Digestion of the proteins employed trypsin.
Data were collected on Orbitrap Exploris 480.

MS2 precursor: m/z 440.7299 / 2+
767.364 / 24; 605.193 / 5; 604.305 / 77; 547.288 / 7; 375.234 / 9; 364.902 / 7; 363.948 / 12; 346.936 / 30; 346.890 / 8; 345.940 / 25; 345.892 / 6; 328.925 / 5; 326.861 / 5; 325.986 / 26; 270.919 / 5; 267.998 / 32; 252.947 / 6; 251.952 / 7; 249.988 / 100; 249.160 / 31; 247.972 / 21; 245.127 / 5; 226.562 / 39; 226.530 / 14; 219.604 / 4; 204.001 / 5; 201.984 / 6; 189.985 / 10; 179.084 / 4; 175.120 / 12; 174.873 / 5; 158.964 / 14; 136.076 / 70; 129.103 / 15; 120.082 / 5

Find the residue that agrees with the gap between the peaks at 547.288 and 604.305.
The spacing of 57.017 matches glycine (G), whose residue mass is 57.021.

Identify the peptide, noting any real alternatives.
LYGGDLSR
Assignment confidence: confident

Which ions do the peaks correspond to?
- 604.31: y6
- 136.08: Y immonium
- 249.16: a2
- 767.36: y7
- 175.12: y1
- 375.23: y3
- 547.29: y5
- 245.13: y2-NH3